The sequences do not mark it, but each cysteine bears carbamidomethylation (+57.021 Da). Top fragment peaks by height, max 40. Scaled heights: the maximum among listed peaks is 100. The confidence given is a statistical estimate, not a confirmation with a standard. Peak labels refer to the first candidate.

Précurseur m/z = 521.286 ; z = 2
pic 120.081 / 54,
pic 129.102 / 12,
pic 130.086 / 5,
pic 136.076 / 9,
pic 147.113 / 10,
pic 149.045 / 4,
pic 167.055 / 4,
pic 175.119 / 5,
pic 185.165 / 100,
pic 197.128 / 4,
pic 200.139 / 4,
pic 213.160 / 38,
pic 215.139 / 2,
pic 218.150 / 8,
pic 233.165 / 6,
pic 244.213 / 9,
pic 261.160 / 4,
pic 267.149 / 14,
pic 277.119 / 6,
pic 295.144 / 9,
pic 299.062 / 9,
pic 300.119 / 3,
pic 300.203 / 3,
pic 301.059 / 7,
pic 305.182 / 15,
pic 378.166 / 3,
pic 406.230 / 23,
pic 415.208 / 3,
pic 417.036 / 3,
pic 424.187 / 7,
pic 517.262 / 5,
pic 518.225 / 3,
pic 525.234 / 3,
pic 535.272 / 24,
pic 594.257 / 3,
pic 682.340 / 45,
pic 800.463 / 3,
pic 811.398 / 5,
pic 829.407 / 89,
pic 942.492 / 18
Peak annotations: imm F (120.081), y1-H2O (129.102), y1-NH3 (130.086), y1 (147.113), a2 (185.165), y2-H2O (200.139), b2 (213.160), y2 (218.150), int LF-CO (233.165), int LF (261.160), int FF-CO (267.149), int FE (277.119), int FF (295.144), y3 (305.182), int FET (378.166), y4 (406.230), y7 2+ (415.208), int FFE (424.187), y5-H2O (517.262), int FFET (525.234), y5 (535.272), y6 (682.340), y7-H2O (811.398), y7 (829.407), y8 (942.492)
Suggested sequence: VLFFETSAK (prob. 99%)
Mods: none
Chemical formula: C50H76N10O14
Explained intensity: 88%
Bonds covered: 8 of 8
Stretches of unproven order: none

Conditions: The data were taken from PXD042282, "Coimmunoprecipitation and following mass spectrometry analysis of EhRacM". Sample species: Entamoeba histolytica HM-1:IMSS. Sample details: strain: HM-1:IMSS; material: trophozoites; genotype: HA-EhRacM overexpression; treatment: DSP crosslinking; medium: BIS medium; extract: anti-HA co-immunoprecipitation eluate. The digesting enzyme was trypsin. Tandem mass spectra were obtained on Orbitrap Fusion Lumos.